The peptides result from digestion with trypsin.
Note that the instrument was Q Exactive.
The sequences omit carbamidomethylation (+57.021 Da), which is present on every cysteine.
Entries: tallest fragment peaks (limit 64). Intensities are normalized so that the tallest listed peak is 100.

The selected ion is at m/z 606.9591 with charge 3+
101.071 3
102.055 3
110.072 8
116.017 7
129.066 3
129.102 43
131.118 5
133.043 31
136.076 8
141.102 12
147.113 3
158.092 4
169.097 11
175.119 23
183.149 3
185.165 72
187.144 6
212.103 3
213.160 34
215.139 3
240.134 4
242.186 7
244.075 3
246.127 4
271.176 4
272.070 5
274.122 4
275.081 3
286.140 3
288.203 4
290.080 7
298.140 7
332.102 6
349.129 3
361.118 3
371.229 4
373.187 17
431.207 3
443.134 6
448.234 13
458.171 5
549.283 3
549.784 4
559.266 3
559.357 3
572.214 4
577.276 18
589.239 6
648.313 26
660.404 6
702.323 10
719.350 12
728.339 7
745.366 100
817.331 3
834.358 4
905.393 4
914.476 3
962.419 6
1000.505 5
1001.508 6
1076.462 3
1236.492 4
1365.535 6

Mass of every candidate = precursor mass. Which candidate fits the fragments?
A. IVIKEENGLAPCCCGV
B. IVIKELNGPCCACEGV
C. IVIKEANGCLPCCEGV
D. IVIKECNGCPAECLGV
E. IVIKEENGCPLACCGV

Candidate D: IVIKECNGCPAECLGV. Series b and y, matched ions: 3 for A, 3 for B, 4 for C, 10 for D and 3 for E.

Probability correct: 99%
Fragment ions: 102.06 is imm(E), 133.04 is imm(C(cam)), 141.10 is internal PA-CO, 169.10 is internal PA, 185.17 is a2, 213.16 is b2, 242.19 is internal IK, 371.23 is internal IKE, 448.23 is y4, 559.27 is y5-H2O, 577.28 is y5, 648.31 is y6, 745.37 is y7, 905.39 is y8, 914.48 is b8, 962.42 is y9, 1076.46 is y10, 1236.49 is y11, 1365.54 is y12